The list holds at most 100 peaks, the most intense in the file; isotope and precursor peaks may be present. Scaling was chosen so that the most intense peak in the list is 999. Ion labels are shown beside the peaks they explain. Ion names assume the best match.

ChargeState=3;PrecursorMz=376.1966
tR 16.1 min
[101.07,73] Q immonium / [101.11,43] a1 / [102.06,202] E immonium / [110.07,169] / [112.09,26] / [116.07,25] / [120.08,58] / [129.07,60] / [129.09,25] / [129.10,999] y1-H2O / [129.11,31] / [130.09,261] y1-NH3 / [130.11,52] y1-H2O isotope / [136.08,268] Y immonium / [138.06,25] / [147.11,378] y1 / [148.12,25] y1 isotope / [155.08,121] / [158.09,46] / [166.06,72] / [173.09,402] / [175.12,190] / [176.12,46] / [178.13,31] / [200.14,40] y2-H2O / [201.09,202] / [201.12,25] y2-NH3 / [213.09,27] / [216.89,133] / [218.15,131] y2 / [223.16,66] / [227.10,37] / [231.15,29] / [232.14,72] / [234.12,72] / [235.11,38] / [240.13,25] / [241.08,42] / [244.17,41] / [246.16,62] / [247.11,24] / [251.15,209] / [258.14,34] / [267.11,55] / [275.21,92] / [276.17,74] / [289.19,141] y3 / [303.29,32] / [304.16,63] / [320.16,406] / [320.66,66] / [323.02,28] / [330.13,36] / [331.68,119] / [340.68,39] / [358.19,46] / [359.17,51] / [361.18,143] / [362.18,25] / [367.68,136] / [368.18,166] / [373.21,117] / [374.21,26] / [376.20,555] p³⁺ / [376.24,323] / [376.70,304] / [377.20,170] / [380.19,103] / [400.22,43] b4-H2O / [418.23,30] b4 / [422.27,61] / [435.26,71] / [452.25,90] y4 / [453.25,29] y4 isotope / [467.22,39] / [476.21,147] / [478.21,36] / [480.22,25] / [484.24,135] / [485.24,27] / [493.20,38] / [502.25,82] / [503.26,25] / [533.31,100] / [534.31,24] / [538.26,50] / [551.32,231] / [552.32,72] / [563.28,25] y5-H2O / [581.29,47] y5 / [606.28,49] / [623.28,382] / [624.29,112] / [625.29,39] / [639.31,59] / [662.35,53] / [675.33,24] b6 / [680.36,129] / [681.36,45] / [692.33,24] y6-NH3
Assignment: KTSTQEYAAK
Est. probability: 99%
Lower-ranked matches: -
Modifications: none
Explained intensity: 33%
From protein: Calcium/calmodulin-dependent protein kinase type II subunit gamma (CAMK2G, Q13555)
Location: 34-43
Organism: Homo sapiens
Observed mass: 1125.568 Da
Order taken from the database: K1-T4

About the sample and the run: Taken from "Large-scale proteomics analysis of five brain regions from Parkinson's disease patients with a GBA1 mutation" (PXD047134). In terms of species, the sample is from Homo sapiens. Experimental condition: material: brain tissue; clinical group: idiopathic Parkinson's disease. Proteins were subjected to digestion with trypsin. The fragmentation method was HCD, and the measurements were made on Q Exactive HF.